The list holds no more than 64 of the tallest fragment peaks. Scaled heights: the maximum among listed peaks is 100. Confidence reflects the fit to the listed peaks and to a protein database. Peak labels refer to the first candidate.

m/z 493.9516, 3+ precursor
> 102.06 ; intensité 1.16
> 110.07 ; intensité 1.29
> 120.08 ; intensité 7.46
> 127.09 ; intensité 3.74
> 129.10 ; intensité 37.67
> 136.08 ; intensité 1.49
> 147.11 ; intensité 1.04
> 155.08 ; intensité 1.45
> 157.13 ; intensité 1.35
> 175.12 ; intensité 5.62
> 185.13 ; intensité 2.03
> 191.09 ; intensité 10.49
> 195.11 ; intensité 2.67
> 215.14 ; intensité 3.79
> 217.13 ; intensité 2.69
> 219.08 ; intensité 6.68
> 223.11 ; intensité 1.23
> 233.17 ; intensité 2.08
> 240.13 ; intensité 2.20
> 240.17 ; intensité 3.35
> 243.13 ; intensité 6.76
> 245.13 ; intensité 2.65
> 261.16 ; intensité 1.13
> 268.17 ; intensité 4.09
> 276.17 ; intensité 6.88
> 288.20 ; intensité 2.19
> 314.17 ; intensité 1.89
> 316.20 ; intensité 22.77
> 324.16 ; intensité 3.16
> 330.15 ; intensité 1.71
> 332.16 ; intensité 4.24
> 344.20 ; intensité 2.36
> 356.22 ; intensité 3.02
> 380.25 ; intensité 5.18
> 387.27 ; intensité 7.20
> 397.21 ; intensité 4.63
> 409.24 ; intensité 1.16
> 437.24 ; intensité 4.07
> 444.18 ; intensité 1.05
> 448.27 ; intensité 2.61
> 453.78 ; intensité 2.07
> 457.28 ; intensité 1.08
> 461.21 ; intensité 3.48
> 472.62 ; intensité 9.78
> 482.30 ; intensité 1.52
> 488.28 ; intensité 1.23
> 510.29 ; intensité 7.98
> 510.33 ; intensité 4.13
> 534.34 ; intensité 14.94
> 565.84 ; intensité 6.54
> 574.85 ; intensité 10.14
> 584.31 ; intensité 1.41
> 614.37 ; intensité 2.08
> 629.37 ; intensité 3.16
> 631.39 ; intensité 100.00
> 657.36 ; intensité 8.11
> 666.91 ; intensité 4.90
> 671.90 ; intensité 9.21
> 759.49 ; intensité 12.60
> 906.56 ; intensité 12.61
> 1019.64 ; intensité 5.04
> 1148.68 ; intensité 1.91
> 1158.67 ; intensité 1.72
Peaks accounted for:
- y1 +R, 175.12
- y2 +I, 288.20
- y3 +V, 387.27
- y4 +F, 534.34
- y5 +P, 631.39
- y5(2+), 316.20
- y6 +K, 759.49
- y6(2+), 380.25
- y7 +F, 906.56
- y7(2+), 453.78
- y8 +L, 1019.64
- y8(2+), 510.33
- y9 +E, 1148.68
- y9(2+), 574.85
- y11(2+) +AL, 666.91
- b2 +M(ox)A, 219.08
- b3 +L, 332.16
- b4 +E, 461.21
- y5-NH3, 614.37
- y9-H2O(2+), 565.84
- b2-CH4SO, 155.08
- b3-CH4SO, 268.17
- b4-CH4SO, 397.21
- b5-CH4SO, 510.29
- b6-CH4SO, 657.36
- a2, 191.09
- precursor-CH4SO(3+), 472.62
- precursor-NH3(3+), 488.28
- int AL-CO, 157.13
- int AL, 185.13
- int LE-CO, 215.14
- int PF-CO, 217.13
- int LF-CO, 233.17
- int LE, 243.13
- int PF, 245.13
- int LF, 261.16
- int FK, 276.17
- int ALE, 314.17
- int PFV, 344.20
- int LEL, 356.22
- int PFVI, 457.28
- imm E, 102.06
- imm F, 120.08
First choice: M(ox)ALELFKPFVIR
Match confidence: 0.99
Mods: oxidation on M1
Formula: C71H114N16O16S
Precursor mass error: +0.7 ppm
Backbone bonds with an ion: 11 of 11
Precursor neutral mass: 1478.833 Da
Residues whose order the peaks leave open: none

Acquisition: The sample was prepared from Borreliella burgdorferi.